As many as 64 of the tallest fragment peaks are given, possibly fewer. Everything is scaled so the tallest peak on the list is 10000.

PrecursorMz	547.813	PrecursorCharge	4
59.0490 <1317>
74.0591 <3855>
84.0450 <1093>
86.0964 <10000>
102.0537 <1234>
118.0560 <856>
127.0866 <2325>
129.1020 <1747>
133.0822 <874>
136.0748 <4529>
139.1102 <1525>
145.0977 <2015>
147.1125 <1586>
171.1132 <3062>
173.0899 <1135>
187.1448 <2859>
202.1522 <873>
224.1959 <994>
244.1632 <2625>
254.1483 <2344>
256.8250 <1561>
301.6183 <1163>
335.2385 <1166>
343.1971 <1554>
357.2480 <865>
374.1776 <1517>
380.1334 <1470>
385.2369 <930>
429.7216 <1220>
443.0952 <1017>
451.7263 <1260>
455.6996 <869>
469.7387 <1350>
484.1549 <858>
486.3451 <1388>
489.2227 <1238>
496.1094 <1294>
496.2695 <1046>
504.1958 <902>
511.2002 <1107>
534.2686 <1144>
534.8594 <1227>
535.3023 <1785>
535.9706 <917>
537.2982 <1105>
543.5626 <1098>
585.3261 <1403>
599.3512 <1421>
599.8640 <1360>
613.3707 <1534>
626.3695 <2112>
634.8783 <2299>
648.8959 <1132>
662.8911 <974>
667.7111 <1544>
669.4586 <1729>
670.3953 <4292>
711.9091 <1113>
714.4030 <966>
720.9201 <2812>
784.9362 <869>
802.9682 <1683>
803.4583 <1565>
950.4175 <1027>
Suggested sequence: IGTLAEYTAAEEK(carb)VLALKPK, probability 0.35
Precursor neutral mass: 2187.223 Da
Fragment ions: 147.1125 y_1 +K | 74.0591 y_1²⁺ | 244.1632 y_2 +P | 669.4586 y_6 | 335.2385 y_6²⁺ | 599.3512 y_10²⁺ | 634.8783 y_11²⁺ +A | 670.3953 y_12²⁺ +A | 720.9201 y_13²⁺ +T | 535.3023 y_14³⁺ +Y | 171.1132 b_2 +IG | 385.2369 b_4 +TL | 585.3261 b_6 +AE | 129.1020 y_1-H2O | 626.3695 y_11-NH3²⁺ | 711.9091 y_13-H2O²⁺ | 254.1483 b_3-H2O | 357.2480 a_4 | 543.5626 parent-NH3⁴⁺ | 145.0977 int(TA-CO) | 173.0899 int(TA) | 343.1971 int(GTLA) | 84.0450 imm(E-H2O) | 86.0964 imm(L/I) | 102.0537 imm(E) | 136.0748 imm(Y)

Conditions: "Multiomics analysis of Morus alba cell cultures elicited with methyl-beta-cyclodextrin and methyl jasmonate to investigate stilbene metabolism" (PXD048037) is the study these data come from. The sample originates from Morus alba. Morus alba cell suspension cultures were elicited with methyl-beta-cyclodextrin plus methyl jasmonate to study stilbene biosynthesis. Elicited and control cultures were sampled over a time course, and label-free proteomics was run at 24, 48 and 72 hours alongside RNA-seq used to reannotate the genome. Recorded for this sample: material: suspension culture cells; extract: total protein, phenol extraction, tryptic digest. Proteins were proteolysed with trypsin. The instrument was 6550 iFunnel Q-TOF LC/MS, and the fragmentation method was CID.